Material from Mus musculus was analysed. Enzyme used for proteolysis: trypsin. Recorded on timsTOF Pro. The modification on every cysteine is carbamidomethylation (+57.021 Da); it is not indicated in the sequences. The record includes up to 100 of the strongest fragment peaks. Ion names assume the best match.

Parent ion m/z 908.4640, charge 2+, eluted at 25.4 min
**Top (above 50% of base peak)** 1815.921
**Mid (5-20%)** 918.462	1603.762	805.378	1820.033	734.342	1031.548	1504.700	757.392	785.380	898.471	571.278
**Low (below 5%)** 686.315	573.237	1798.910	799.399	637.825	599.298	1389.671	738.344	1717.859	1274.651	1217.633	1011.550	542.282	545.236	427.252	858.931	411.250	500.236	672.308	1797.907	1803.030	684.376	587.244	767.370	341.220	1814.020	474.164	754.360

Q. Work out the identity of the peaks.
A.
| m/z | ion |
|---|---|
| 411.250 | y3 +HVR |
| 571.278 | y4 +C |
| 734.342 | y5 +Y |
| 805.378 | y6 +A |
| 918.462 | y7 +L |
| 1031.548 | y8 +I |
| 1217.633 | y9 +W |
| 1274.651 | y10 +G |
| 637.825 | y10^2+ |
| 1389.671 | y11 +D |
| 1504.700 | y12 +D |
| 1603.762 | y13 +V |
| 858.931 | y14^2+ +L |
| 427.252 | b4 |
| 542.282 | b5 +D |
| 599.298 | b6 +G |
| 785.380 | b7 +W |
| 898.471 | b8 +I |
| 1011.550 | b9 +L |
| 767.370 | b7-H2O |
| 757.392 | a7 |
| 1815.921 | parent |
| 474.164 | int. DDGW |

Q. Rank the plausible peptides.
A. VLVDDGWILAYCHVR (prob. 99%)